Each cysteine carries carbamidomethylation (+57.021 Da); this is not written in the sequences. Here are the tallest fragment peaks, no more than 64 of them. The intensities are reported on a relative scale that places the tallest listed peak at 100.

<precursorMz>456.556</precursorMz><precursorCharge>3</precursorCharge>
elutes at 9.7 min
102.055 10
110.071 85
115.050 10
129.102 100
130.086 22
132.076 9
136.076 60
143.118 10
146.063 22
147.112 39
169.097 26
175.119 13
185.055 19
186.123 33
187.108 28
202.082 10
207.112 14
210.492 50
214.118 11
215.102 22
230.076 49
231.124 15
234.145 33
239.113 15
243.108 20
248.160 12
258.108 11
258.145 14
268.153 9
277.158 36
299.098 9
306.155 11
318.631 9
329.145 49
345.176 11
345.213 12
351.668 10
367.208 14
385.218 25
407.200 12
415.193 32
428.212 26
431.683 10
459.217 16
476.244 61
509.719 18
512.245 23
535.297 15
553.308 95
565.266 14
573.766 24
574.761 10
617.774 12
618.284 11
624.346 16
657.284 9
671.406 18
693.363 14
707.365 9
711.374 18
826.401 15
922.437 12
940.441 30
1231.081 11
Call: VDNVNDSAPAHTK
Posterior probability: 99%
Could also be: none close
Modifications: none; Monoisotopic mass: 1366.6477 Da; Backbone bonds with an ion: 10 of 12; Protein: mRNA (guanine-N(7))-methyltransferase (LOC116289651, A0A6P8HIP5); Neutral mass: 1366.646 Da; Residues the ladder does not order: V1-D2, P9-A10
Annotated peaks: 110.071 (imm(H)), 129.102 (y1-H2O), 130.086 (y1-NH3), 147.112 (y1), 187.108 (a2), 215.102 (b2), 248.160 (y2), 268.153 (y5-H2O++), 277.158 (y5++), 306.155 (int(PAH)), 329.145 (b3), 367.208 (y3-H2O), 385.218 (y3), 407.200 (int(PAHT)), 428.212 (b4), 535.297 (y5-H2O), 553.308 (y5), 624.346 (y6), 657.284 (b6), 693.363 (y7-H2O), 711.374 (y7), 826.401 (y8), 922.437 (y9-H2O), 940.441 (y9)
Likely co-fragmented peptide: REEPPSPTKPTK, charge 3, m/z 456.25; its peaks: 345.213 (y3), 415.193 (b3), 512.245 (b4), 671.406 (y6)

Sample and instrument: Taxonomy: Actinia fragacea. Recorded for this sample: material: nematocysts; extract: SDT buffer protein extract, trypsin digest. Protein cleavage by trypsin. Mass spectrometer used: Q Exactive HF.